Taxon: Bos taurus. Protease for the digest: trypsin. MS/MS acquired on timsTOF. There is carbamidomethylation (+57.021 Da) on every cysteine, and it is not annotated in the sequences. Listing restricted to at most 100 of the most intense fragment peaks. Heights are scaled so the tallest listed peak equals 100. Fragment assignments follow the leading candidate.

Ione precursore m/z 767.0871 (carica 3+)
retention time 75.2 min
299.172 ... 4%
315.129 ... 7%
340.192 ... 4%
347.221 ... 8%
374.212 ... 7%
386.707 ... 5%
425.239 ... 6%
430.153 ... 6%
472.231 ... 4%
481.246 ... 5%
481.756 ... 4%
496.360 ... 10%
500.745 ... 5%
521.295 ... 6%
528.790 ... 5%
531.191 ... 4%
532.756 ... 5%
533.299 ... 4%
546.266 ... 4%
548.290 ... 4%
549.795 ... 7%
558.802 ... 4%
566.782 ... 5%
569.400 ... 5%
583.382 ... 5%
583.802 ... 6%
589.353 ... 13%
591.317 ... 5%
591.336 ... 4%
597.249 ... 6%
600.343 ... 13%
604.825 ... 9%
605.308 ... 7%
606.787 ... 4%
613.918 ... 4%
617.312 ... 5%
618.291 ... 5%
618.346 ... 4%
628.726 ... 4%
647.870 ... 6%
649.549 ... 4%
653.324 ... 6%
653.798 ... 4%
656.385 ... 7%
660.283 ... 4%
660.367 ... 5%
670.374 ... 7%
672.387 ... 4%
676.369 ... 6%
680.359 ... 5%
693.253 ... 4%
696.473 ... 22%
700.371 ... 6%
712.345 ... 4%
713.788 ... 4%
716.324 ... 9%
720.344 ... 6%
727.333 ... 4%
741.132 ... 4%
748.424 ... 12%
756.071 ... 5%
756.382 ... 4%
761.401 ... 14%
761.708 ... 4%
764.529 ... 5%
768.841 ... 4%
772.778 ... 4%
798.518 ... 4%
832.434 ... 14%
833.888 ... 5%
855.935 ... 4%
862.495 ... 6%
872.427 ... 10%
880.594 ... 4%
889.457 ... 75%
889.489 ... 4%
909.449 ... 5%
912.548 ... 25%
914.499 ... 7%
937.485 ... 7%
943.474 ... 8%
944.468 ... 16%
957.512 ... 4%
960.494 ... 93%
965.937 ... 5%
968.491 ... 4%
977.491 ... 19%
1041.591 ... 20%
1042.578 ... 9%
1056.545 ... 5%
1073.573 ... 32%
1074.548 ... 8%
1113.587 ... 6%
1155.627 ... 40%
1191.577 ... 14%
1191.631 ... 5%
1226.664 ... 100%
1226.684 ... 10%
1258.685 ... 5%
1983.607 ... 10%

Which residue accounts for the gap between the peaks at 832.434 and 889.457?
Taking the difference yields 57.023, in agreement with glycine (G), residue mass 57.021.

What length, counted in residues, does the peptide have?
The peptide has 21 residues.

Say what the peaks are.
y3 = 347.221; y5 = 589.353; y7 = 832.434; y8 = 889.457; y9 = 960.494; y10 = 1073.573; b4 = 496.360; b5 = 583.382; b6 = 696.473; b8 = 912.548; b9 = 1041.591; b9++ = 521.295; b10 = 1155.627; b11 = 1226.664; b12++ = 670.374; b16++ = 855.935; y8-NH3 = 872.427; y9-NH3 = 943.474; y9-NH3++ = 472.231; y10-NH3 = 1056.545; b11-H2O++ = 604.825; b18-NH3++ = 968.491; precursor-NH3+++ = 761.401; internal NAL = 299.172; internal ENA = 315.129; internal DENA = 430.153

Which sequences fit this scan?
IRLISLTDENALAGNEELTVK 99%

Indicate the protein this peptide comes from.
Endoplasmin (HSP90B1, Q95M18), residues 115 to 135.